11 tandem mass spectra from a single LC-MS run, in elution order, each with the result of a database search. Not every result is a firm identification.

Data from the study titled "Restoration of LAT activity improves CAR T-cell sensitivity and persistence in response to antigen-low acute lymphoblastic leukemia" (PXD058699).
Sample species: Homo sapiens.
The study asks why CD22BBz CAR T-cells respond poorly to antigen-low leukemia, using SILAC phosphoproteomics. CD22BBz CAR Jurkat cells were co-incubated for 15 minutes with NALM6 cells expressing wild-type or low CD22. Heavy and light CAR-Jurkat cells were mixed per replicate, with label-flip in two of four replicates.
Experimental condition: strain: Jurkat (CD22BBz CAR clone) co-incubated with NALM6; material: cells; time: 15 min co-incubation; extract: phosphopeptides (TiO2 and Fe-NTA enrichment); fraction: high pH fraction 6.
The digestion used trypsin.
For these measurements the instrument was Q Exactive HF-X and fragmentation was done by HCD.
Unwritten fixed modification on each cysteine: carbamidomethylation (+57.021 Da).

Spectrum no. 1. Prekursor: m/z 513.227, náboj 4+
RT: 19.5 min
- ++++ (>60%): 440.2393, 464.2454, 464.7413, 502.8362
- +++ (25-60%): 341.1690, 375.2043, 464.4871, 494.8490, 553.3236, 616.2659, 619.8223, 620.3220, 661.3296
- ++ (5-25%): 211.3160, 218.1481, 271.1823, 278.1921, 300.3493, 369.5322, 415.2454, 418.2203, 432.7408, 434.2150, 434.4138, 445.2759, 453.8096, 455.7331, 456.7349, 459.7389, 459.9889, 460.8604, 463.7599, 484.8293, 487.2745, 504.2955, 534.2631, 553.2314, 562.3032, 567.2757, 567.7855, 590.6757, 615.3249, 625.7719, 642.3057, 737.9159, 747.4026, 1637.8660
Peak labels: 341.17 = y2+; 440.24 = y3+; 553.32 = y4+; 747.40 = y6+; 562.30 = y9++; 375.20 = y9+++; 619.82 = y10++; 620.32 = y10++ iso1
First choice: S(ph)SR(+6)S(ph)VEDDK(+4)EGHLVCR(+6) (prob. 30%); alternatively SS(ph)R(+6)S(ph)VEDDK(+4)EGHLVCR(+6) (prob. 30%); alternatively S(ph)S(ph)R(+6)SVEDDK(+4)EGHLVCR(+6) (prob. 25%)
Same sequence; the site is what is uncertain.
Source protein: Dual specificity protein kinase CLK3 (CLK3, P49761)

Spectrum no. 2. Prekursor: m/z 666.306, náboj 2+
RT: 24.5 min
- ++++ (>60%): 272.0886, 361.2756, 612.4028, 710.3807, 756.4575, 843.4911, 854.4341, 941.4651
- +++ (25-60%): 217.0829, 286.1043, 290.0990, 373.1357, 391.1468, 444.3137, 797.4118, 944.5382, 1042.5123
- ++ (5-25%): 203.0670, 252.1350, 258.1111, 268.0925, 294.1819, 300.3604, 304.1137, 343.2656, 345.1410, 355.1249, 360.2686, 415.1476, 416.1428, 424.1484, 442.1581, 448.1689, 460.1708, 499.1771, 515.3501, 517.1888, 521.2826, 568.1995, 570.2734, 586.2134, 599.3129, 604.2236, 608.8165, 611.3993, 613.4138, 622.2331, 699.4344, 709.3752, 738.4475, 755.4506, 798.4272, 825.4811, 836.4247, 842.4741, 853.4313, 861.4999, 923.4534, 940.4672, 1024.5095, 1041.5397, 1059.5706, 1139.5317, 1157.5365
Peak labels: 361.28 = y3+; 710.38 = y6+; 797.41 = y7+; 854.43 = y8+; 941.47 = y9+; 1042.51 = y10+; 1157.54 = y11+; 290.10 = b3+; 391.15 = b4+; 622.23 = b7+; 343.27 = y3-H2O+; 444.31 = y4-H3PO4+; 515.35 = y5-H3PO4+; 612.40 = y6-H3PO4+; 699.43 = y7-H3PO4+; 756.46 = y8-H3PO4+; 836.42 = y8-H2O+; 843.49 = y9-H3PO4+; 923.45 = y9-H2O+; 944.54 = y10-H3PO4+; 1024.51 = y10-H2O+; 1059.57 = y11-H3PO4+; 1139.53 = y11-H2O+; 570.27 = y11-H2O++; 272.09 = b3-H2O+; 373.14 = b4-H2O+; 460.17 = b5-H2O+; 517.19 = b6-H2O+; 604.22 = b7-H2O+; 203.07 = int SD; 217.08 = int DT; 286.10 = int SDT-H2O; 304.11 = int SDT
First choice: SSDTSGSPAT(ph)PLK(+4) (prob. 99%)
Matched intensity: 82%
Backbone bonds with an ion: 7 of 12
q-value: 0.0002
Source protein: Amyloid beta A4 precursor protein-binding family B member 1-interacting protein (APBB1IP, Q7Z5R6)

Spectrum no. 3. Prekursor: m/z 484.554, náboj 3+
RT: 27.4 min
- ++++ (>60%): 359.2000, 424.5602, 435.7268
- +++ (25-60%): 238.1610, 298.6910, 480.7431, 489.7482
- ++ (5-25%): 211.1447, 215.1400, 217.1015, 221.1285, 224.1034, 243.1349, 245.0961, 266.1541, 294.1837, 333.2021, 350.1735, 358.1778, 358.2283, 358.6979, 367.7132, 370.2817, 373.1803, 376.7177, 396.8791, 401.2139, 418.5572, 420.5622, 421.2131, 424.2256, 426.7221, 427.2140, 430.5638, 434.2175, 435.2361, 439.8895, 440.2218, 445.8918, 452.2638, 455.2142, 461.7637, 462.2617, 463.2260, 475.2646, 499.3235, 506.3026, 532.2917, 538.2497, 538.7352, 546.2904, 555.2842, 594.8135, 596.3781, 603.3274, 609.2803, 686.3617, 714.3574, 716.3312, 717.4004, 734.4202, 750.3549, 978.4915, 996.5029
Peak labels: 238.16 = y2+; 370.28 = y3+; 499.32 = y4+; 596.38 = y5+; 298.69 = y5++; 245.10 = b2+; 358.18 = b3+; 333.20 = y6-H3PO4++; 376.72 = y7-H3PO4++; 996.50 = y9-H3PO4+; 538.74 = y9-H2O++; 294.18 = b3-CH4SO+; 538.25 = b5-CH4SO+; 217.10 = a2+; 463.23 = parent-CH4SO+++
First choice: M(ox)PIEDSS(ph)PEK(+4)GR(+6) (prob. 95%); alternatively M(ox)PIEDS(ph)SPEK(+4)GR(+6) (prob. 5%)
Same sequence; the site is what is uncertain.
Matched intensity: 21%
Backbone bonds with an ion: 6 of 11
Source protein: Nuclear receptor corepressor 1 (NCOR1, O75376)

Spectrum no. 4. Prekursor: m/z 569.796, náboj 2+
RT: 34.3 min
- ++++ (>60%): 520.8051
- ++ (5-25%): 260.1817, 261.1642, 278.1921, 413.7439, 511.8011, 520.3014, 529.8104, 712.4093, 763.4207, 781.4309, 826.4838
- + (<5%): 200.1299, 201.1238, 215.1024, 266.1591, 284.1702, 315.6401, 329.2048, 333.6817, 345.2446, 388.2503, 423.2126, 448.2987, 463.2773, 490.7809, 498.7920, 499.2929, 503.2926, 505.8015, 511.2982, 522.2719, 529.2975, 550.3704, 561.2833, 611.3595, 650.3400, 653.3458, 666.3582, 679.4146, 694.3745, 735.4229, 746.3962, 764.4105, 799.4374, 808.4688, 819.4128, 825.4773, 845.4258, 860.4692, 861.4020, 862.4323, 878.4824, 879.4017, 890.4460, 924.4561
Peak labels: 278.19 = y2+; 448.30 = y4+; 611.36 = y5+; 712.41 = y6+; 879.40 = y7+; 260.18 = b2+; 861.40 = b7+; 261.16 = y2-NH3+; 781.43 = y7-H3PO4+; 878.48 = y8-H3PO4+; 329.20 = b3-H3PO4+; 650.34 = b6-H3PO4+; 763.42 = b7-H3PO4+; 860.47 = b8-H3PO4+; 520.81 = parent-H3PO4++; 561.28 = parent-NH3++
First choice: R(+6)PS(ph)TYGIPR(+6) (prob. 98%)
Matched intensity: 60%
Backbone bonds with an ion: 5 of 8
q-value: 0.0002
Source protein: General transcription factor II-I (GTF2I, P78347)

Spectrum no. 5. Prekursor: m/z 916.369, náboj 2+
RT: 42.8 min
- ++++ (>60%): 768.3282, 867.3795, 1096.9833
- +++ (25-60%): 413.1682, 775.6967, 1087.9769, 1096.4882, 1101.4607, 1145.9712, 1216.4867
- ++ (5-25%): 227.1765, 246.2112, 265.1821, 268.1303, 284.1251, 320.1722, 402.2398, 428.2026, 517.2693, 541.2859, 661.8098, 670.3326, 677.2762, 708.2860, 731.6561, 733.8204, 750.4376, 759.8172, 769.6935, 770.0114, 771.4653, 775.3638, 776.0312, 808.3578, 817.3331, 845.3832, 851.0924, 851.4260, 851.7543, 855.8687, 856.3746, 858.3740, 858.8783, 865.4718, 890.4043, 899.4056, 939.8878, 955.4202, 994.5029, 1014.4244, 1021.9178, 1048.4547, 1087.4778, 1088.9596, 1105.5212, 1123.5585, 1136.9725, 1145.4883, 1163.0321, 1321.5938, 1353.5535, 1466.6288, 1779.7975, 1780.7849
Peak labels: 428.20 = y3+; 541.29 = y4+; 670.33 = y5+; 899.41 = y7+; 1014.42 = y8+; 1101.46 = y9+; 1216.49 = y10+; 1353.55 = y11+; 677.28 = y11++; 1466.63 = y12+; 733.82 = y12++; 768.33 = y6-NH3+; 268.13 = b3-H3PO4+; 867.38 = parent-H3PO4++
First choice: TPS(ph)LHDSDNDELSCR(+6) (prob. 60%); alternatively T(ph)PSLHDSDNDELSCR(+6) (prob. 35%)
Same sequence; the site is what is uncertain.
Source protein: Enhancer of polycomb homolog 1 (EPC1, Q9H2F5)

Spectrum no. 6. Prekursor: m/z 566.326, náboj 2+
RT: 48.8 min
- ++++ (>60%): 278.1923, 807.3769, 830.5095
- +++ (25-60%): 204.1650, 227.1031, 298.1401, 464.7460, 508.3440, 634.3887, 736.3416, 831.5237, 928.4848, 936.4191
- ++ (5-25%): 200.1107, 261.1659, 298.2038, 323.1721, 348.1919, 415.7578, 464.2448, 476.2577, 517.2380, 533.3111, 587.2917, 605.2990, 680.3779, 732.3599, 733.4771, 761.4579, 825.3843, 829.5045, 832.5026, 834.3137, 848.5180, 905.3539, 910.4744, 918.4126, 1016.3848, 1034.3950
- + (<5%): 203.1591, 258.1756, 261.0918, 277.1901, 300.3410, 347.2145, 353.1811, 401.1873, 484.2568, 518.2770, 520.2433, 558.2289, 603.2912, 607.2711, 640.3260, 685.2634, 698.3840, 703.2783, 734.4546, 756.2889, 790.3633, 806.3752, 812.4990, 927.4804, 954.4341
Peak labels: 298.20 = y2+; 508.34 = y4+; 732.36 = y6+; 928.48 = y8+; 464.75 = y8++; 204.17 = b2+; 634.39 = y6-H3PO4+; 830.51 = y8-H3PO4+; 910.47 = y8-H2O+; 415.76 = y8-H3PO4++
First choice: AK(+4)PVGS(ph)PLFK(+4) (prob. 50%)

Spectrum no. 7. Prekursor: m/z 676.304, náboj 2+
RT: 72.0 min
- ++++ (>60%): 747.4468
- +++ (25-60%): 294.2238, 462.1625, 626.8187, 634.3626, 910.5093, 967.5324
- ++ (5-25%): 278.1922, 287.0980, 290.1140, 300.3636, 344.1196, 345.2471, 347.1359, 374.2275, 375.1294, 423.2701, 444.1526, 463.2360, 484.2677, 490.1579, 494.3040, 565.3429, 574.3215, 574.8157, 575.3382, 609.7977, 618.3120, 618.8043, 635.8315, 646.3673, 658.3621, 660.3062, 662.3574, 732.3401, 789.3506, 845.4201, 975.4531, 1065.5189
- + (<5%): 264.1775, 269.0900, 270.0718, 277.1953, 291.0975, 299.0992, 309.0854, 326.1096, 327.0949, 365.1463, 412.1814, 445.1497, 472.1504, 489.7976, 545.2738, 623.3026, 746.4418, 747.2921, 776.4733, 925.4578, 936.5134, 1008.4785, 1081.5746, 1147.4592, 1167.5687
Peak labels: 294.22 = y2+; 423.27 = y3+; 494.30 = y4+; 565.34 = y5+; 732.34 = y6+; 845.42 = y7+; 1008.48 = y8+; 1065.52 = y9+; 287.10 = b3+; 344.12 = b4+; 277.20 = y2-NH3+; 634.36 = y6-H3PO4+; 747.45 = y7-H3PO4+; 374.23 = y7-H3PO4++; 910.51 = y8-H3PO4+; 967.53 = y9-H3PO4+; 484.27 = y9-H3PO4++; 1081.57 = y10-H3PO4+; 269.09 = b3-H2O+; 270.07 = b3-NH3+; 326.11 = b4-H2O+; 327.09 = b4-NH3+; 490.16 = b5-NH3+; 444.15 = int YIS(ph)
First choice: DGNGYIS(ph)AAELR(+6) (prob. 99%)
Matched intensity: 60%
Backbone bonds with an ion: 8 of 11
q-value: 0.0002
Source protein: Calmodulin-1 (CALM1, P0DP23)

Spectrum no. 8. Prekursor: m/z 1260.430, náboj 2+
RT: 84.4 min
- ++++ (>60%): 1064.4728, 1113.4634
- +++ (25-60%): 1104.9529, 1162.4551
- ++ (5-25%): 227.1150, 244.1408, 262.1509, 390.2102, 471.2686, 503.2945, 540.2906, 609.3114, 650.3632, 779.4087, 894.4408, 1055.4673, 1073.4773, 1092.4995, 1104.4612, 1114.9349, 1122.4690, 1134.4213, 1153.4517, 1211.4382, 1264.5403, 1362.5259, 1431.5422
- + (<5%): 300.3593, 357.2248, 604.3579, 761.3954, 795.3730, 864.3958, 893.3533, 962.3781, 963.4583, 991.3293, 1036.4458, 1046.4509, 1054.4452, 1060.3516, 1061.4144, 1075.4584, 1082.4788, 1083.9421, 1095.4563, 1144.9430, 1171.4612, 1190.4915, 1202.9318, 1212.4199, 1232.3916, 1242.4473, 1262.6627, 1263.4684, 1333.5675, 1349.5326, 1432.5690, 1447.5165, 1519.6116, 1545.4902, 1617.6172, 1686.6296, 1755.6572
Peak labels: 262.15 = y2+; 390.21 = y3+; 503.29 = y4+; 650.36 = y5+; 779.41 = y6+; 894.44 = y7+; 1362.53 = y11+; 244.14 = b2+; 357.22 = b3+; 471.27 = b4+; 991.33 = b8+; 761.40 = y6-H2O+; 963.46 = y8-H3PO4+; 1092.50 = y9-H3PO4+; 1264.54 = y11-H3PO4+; 1431.54 = y12-H3PO4+; 1617.62 = y14-H3PO4+; 227.12 = b2-NH3+; 540.29 = b5-H3PO4+; 893.35 = b8-H3PO4+; 1060.35 = b9-H3PO4+; 1232.39 = b11-H3PO4+; 1211.44 = parent-H3PO4++
First choice: SRINS(ph)S(ph)GES(ph)GDES(ph)DEFLQSR (prob. 99%)
Matched intensity: 26%
Backbone bonds with an ion: 11 of 19
Source protein: Eukaryotic translation initiation factor 5B (EIF5B, O60841)

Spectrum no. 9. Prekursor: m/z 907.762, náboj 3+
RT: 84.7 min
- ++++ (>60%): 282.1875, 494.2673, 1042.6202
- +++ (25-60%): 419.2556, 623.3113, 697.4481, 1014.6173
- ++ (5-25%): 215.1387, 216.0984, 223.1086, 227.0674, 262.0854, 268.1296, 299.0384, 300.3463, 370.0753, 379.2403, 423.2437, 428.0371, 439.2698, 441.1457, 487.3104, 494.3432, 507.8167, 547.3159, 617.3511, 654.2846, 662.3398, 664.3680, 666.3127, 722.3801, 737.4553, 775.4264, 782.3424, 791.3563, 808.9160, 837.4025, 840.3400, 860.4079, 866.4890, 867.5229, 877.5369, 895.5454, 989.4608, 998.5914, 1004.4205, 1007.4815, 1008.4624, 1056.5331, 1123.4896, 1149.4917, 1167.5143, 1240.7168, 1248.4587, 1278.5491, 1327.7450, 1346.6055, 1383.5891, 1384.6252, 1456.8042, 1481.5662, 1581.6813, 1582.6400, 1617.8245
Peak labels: 282.19 = y2+; 494.27 = y4+; 623.31 = y5+; 722.38 = y6+; 837.40 = y7+; 1004.42 = y8+; 1481.57 = y12+; 840.34 = y14++; 487.31 = b5+; 697.45 = b7+; 895.55 = b9+; 1042.62 = b10+; 1240.72 = b12+; 1327.75 = b13+; 664.37 = b13++; 1456.80 = b14+; 808.92 = b15++; 1007.48 = y9-H3PO4+; 1167.51 = y10-H3PO4+; 1248.46 = y10-NH3+; 1383.59 = y12-H3PO4+; 1581.68 = y14-H3PO4+; 791.36 = y14-H3PO4++; 877.54 = b9-H2O+; 439.27 = b9-H2O++; 1014.62 = a10+; 262.09 = int CT
First choice: LGPGR(+6)PLPTFPTSECTS(ph)DVEPDTR(+6) (prob. 85%); alternatively LGPGR(+6)PLPTFPTSECT(ph)SDVEPDTR(+6) (prob. 10%)
Same sequence; the site is what is uncertain.
Matched intensity: 60%
Backbone bonds with an ion: 14 of 23
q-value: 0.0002
Source protein: ATP-dependent RNA helicase DDX54 (DDX54, Q8TDD1)

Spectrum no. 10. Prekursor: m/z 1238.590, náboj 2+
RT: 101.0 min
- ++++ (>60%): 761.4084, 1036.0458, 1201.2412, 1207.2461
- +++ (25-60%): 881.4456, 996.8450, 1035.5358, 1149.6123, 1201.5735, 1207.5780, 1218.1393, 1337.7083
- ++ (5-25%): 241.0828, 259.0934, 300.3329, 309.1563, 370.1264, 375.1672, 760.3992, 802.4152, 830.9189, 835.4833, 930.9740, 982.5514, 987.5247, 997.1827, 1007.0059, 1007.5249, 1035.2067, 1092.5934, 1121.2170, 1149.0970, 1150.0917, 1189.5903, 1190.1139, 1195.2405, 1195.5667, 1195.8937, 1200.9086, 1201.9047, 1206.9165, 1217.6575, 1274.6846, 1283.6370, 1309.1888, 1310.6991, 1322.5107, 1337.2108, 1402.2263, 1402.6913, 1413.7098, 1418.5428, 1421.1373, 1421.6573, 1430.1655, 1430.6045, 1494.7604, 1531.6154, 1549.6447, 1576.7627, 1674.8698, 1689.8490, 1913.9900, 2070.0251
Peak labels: 835.48 = y8+; 982.55 = y9+; 1413.71 = y13+; 1576.76 = y14+; 1689.85 = y15+; 1007.01 = y18++; 2070.03 = y19+; 1035.54 = y19++; 1092.59 = y10-H2O+; 309.16 = b3-H3PO4+; 802.42 = b8-H3PO4+; 1189.59 = parent-H3PO4++
First choice: T(ph)PQGPPEIYSDTQFPSLQSTAK(+4) (prob. 75%)

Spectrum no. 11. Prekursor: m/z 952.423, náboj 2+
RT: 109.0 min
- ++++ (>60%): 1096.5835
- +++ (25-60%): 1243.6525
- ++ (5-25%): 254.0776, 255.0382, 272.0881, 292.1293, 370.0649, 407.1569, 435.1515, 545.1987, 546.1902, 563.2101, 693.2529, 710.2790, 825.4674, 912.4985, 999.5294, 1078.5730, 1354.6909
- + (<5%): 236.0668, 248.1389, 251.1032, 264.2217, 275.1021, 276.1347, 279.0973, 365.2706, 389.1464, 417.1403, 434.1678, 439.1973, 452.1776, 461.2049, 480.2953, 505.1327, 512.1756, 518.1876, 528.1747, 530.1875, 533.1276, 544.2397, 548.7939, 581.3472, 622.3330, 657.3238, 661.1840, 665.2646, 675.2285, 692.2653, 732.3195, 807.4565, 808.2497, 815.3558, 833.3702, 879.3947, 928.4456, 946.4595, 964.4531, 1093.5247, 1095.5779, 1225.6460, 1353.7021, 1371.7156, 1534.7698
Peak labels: 264.22 = y2+; 365.27 = y3+; 480.30 = y4+; 581.35 = y5+; 825.47 = y7+; 912.50 = y8+; 999.53 = y9+; 1096.58 = y10+; 548.79 = y10++; 1243.65 = y11+; 622.33 = y11++; 1371.72 = y12+; 1534.77 = y13+; 255.04 = b2+; 370.06 = b3+; 533.13 = b4+; 661.18 = b5+; 808.25 = b6+; 807.46 = y7-H2O+; 1078.57 = y10-H2O+; 1225.65 = y11-H2O+; 1353.70 = y12-H2O+; 1354.69 = y12-NH3+; 272.09 = b3-H3PO4+; 435.15 = b4-H3PO4+; 563.21 = b5-H3PO4+; 710.28 = b6-H3PO4+; 505.13 = a4+; 248.14 = int QF-CO; 251.10 = int DY-CO; 276.13 = int QF; 279.10 = int DY; 292.13 = int YQ; 407.16 = int DYQ; 439.20 = int YQF; 461.20 = int PFTD
First choice: SS(ph)DYQFPSSPFTDTLK(+4) (prob. 65%); alternatively S(ph)SDYQFPSSPFTDTLK(+4) (prob. 35%)
Same sequence; the site is what is uncertain.
Source protein: Protein TASOR (TASOR, Q9UK61)